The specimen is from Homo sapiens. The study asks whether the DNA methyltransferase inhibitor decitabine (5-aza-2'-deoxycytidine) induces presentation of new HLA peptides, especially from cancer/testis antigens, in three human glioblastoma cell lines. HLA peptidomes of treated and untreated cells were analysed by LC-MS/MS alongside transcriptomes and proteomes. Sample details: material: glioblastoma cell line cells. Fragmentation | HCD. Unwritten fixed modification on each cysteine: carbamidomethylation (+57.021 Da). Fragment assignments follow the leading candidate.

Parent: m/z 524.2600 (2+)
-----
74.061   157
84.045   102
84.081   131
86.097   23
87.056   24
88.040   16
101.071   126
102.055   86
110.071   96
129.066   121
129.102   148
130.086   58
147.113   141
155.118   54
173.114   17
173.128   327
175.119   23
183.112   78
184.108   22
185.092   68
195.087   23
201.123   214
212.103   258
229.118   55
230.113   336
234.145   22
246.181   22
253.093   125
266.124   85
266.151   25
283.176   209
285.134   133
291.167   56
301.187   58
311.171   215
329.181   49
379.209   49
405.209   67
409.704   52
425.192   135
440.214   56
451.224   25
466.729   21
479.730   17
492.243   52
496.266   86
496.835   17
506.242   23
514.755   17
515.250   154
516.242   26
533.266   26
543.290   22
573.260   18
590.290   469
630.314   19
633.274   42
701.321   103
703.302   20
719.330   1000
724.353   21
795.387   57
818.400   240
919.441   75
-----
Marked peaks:
147.113 → y1+ +K
234.145 → y2+ +S
291.167 → y3+ +G
405.209 → y4+ +N
533.266 → y5+ +Q
590.290 → y6+ +G
719.330 → y7+ +E
818.400 → y8+ +V
409.704 → y8++
919.441 → y9+ +T
129.066 → b2+ +GA
230.113 → b3+ +T
329.181 → b4+ +V
515.250 → b6+ +EG
129.102 → y1-H2O+
130.086 → y1-NH3+
516.242 → y5-NH3+
573.260 → y6-NH3+
701.321 → y7-H2O+
451.224 → y9-H2O++
212.103 → b3-H2O+
311.171 → b4-H2O+
440.214 → b5-H2O+
101.071 → a2+
301.187 → a4+
173.128 → int(TV-CO)
183.112 → int(TV-H2O)
201.123 → int(TV)
229.118 → int(VE)
74.061 → Imm-T
84.045 → Imm-E-H2O
84.081 → Imm-K-NH3
87.056 → Imm-N
102.055 → Imm-E
First choice: GATVEGQNGSK
Assignment confidence: 99%
Mods: none
Calculated mass: 1046.4993 Da
Explained intensity: 77%
Bonds covered: 9 of 10
Protein's organism: Homo sapiens
Measured neutral mass: 1046.505 Da